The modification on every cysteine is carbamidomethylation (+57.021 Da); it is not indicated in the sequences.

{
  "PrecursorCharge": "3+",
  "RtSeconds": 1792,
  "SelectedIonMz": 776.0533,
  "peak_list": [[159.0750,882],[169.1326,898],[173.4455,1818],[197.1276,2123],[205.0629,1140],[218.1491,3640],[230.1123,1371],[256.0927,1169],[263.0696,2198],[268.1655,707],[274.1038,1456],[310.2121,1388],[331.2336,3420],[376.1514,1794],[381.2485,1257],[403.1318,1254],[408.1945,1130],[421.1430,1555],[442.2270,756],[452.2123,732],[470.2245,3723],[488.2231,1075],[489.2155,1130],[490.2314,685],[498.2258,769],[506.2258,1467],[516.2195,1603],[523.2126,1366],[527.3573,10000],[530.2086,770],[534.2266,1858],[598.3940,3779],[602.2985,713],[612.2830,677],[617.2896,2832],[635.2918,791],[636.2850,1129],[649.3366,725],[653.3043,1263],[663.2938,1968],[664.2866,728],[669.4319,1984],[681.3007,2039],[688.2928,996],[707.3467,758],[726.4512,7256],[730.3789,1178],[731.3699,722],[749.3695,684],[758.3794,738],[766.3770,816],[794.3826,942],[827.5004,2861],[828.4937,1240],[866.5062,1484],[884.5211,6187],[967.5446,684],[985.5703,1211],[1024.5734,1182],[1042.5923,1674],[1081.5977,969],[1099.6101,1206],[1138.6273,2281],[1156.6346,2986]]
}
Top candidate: GTDM[Oxidation]LFITAGM[Oxidation]GGGTGTGAAPVIAK [0.99]
Modified residues: oxidation on M4 and oxidation on M11 | Molecular formula: C99H164N26O34S2 | Theoretical neutral mass: 2325.1345 Da | Share of listed intensity explained: 78% | Bond coverage: 18 of 24 | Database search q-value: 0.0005 | Order not shown by the fragments: G1-T2, T8-M11, P21-V22, A24-K25
Assignments: {"b2": 159.0750, "int(PV-CO)": 169.1326, "int(PV)": 197.1276, "int(GM[Oxidation])": 205.0629, "y2": 218.1491, "int(TAG)": 230.1123, "b3-H2O": 256.0927, "int(DM[Oxidation])": 263.0696, "int(APV)": 268.1655, "b3": 274.1038, "int(PVI)": 310.2121, "y3": 331.2336, "int(DM[Oxidation]L)": 376.1514, "int(APVI)": 381.2485, "b4-H2O": 403.1318, "int(M[Oxidation]LF)": 408.1945, "b4": 421.1430, "b5-CH4SO": 470.2245, "a5": 506.2258, "b5-H2O": 516.2195, "y5": 527.3573, "b5": 534.2266, "y6": 598.3940, "y7": 669.4319, "b6": 681.3007, "y8": 726.4512, "b7-CH4SO": 730.3789, "y18-NH3^2": 758.3794, "a7": 766.3770, "b7": 794.3826, "y9": 827.5004, "y10-H2O": 866.5062, "y10": 884.5211, "y11": 985.5703, "y12-H2O": 1024.5734, "y12": 1042.5923, "y13-H2O": 1081.5977, "y13": 1099.6101, "y14-H2O": 1138.6273, "y14": 1156.6346}

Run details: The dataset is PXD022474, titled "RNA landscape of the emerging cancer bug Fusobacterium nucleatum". Derived from Fusobacterium nucleatum subsp. nucleatum ATCC 23726. Digestion was done with trypsin. Precursors were fragmented using HCD; instrument: Orbitrap Fusion.